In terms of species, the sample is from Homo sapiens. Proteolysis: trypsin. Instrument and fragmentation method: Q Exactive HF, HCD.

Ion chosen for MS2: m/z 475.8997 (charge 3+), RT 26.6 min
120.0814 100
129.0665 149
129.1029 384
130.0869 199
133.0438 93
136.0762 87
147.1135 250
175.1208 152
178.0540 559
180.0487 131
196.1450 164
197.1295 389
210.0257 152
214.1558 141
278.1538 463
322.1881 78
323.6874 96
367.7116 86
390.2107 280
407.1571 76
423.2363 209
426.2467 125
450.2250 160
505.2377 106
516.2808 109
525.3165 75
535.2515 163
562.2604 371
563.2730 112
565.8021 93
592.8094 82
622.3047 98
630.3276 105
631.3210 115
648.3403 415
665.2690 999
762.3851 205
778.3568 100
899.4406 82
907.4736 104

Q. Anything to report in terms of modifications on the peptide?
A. None to report.

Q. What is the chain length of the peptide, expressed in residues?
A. A total of 12 residues.

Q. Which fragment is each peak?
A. {"y1 +R": 175.12, "y3 +NT": 390.21, "y4 +D": 505.24, "y5 +G": 562.26, "y6 +C": 665.27, "y7 +L": 778.36, "b4": 535.25, "b5 +L": 648.34, "b5-18": 630.33, "internal NYE": 407.16, "Imm-Y": 136.08}

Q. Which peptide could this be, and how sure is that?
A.
#1 KNYELLCGDNTR, 99%

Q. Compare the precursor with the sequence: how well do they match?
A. Compared with the calculated m/z (475.8979), the error amounts to +3.8 ppm.